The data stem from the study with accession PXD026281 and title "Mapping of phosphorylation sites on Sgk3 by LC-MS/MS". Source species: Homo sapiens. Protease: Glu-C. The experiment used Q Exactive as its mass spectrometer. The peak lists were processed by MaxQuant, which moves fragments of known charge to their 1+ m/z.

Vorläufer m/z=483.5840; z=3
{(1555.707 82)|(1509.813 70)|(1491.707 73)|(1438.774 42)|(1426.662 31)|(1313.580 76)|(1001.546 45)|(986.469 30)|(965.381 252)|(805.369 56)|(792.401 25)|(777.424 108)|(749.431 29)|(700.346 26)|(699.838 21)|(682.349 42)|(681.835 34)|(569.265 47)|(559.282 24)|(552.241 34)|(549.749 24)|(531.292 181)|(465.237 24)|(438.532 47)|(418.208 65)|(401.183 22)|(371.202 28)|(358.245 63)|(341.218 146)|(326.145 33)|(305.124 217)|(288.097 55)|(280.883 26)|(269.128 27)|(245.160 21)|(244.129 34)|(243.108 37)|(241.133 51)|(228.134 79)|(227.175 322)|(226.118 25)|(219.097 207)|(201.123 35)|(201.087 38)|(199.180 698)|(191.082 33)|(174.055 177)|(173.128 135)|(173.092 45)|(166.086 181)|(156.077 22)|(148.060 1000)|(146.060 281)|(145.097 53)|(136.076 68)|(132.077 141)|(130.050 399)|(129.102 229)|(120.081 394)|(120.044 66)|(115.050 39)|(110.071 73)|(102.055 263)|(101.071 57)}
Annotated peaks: 148.060 = y1; 219.097 = y2; 805.369 = y7; 227.175 = b2; 341.218 = b3; 531.292 = b4; 1001.546 = b8; 130.050 = y1-H2O; 201.087 = y2-H2O; 199.180 = a2; 145.097 = int(TA-CO); 173.092 = int(TA); 228.134 = int(IN); 243.108 = int(NQ); 244.129 = int(DK); 305.124 = int(NW(kyn)); 371.202 = int(KNQ); 418.208 = int(INW(kyn)); 101.071 = immonium Q; 102.055 = immonium E
Proposed peptides: {"IINW(kyn)LDKNQTAE": 0.90}
PTMs: oxidation to kynurenine on W4
Explained intensity: 54%
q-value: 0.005
Source protein: Heat shock cognate 71 kDa protein (HSPA8, P11142)
Position in protein: 577-588
Precursor neutral mass: 1447.730 Da